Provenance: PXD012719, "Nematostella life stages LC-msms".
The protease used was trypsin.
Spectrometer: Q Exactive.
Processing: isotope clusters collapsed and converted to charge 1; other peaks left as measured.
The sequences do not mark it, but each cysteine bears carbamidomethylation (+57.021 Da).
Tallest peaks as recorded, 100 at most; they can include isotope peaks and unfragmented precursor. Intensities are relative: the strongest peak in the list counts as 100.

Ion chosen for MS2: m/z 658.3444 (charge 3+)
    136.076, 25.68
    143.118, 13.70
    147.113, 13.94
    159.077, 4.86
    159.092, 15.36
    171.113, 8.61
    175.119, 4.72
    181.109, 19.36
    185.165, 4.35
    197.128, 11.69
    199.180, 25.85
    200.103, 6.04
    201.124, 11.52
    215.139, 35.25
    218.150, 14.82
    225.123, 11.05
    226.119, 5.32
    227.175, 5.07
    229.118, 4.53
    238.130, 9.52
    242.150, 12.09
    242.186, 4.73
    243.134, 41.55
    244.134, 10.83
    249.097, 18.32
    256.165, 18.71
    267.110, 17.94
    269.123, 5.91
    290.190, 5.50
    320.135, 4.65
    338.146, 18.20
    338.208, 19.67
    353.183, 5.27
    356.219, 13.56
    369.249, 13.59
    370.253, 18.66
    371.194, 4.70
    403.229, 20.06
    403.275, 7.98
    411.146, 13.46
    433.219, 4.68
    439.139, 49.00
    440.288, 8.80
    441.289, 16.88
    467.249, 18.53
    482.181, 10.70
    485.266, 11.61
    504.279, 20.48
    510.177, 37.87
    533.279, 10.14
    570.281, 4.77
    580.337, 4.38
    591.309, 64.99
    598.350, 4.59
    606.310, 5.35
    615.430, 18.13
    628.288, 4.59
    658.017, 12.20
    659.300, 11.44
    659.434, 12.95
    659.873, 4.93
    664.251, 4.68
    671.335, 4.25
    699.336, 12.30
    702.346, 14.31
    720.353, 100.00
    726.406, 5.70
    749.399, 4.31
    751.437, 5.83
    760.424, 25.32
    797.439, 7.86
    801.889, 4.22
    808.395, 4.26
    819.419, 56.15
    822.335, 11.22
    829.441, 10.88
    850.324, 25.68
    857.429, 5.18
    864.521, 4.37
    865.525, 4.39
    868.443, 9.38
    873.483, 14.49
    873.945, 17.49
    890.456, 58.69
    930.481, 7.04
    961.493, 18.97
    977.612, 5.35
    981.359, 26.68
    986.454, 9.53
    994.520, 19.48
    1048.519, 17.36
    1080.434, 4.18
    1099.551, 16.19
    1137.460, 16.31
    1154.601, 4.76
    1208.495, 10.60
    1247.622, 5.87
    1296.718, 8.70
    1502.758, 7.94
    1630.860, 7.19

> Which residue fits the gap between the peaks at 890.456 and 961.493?
The distance between the peaks is 71.037, which fits the residue mass of alanine (A), 71.037.

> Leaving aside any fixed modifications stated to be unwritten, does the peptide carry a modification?
The answer is no.

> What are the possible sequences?
ELLELQAQSAAVESTGQAK - 99%

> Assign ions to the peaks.
147.113: y1, 218.150: y2, 403.229: y4, 504.279: y5, 591.309: y6, 720.353: y7, 819.419: y8, 890.456: y9, 961.493: y10, 1048.519: y11, 1247.622: y13, 243.134: b2, 356.219: b3, 485.266: b4, 598.350: b5, 726.406: b6, 797.439: b7, 1154.601: b11, 201.124: y2-17, 244.134: y5-17(2+), 702.346: y7-18, 857.429: y17-17(2+), 225.123: b2-18, 338.208: b3-18, 467.249: b4-18, 580.337: b5-18, 994.520: b9-18, 215.139: a2, 143.118: int. AV-28, 159.077: int. SA, 171.113: int. AV, 199.180: int. LL-28, 200.103: int. QA, 227.175: int. LL, 229.118: int. VE, 242.150: int. LQ, 353.183: int. ELQ-18, 371.194: int. ELQ

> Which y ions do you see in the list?
y1, y2, y4, y5, y6, y7, y8, y9, y10, y11 and y13.

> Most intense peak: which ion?
m/z 720.353: y7, the last 7 residues (ESTGQAK), charge 1+.

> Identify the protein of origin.
Major vault protein (NEMVEDRAFT_v1g190506, A7SJL4), residues 699 to 717; number of other genes with the same peptide: 1.

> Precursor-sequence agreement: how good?
Calc. m/z 658.3444, error 0.0 ppm.